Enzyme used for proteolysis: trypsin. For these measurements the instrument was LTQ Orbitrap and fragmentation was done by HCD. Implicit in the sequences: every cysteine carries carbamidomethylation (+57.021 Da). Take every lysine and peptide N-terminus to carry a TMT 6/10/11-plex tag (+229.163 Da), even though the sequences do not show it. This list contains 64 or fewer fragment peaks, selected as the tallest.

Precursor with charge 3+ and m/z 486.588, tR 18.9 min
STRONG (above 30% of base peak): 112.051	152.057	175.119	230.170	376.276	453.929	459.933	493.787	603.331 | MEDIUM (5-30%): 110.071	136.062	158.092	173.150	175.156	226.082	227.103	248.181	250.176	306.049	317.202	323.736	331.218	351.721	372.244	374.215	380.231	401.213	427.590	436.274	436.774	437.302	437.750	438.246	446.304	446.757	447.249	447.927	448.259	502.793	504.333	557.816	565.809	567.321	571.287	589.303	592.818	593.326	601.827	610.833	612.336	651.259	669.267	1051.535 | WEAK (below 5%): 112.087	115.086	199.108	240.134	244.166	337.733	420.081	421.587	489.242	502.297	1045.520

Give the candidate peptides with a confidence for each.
{"SKS[Phospho]QDQAR": "confident"}

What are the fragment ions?
175.119 is y1; 374.215 is y3; 489.242 is y4; 571.287 is y7++; 317.202 is b1; 337.733 is b2++; 158.092 is y1-NH3; 372.244 is b3-H3PO4++; 436.274 is b4-H3PO4++; 493.787 is b5-H3PO4++; 557.816 is b6-H3PO4++; 453.929 is p-H3PO4+++; 112.087 is Imm-R-NH3; 230.170 is tag ion

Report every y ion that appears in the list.
y1, y3, y4 and y7.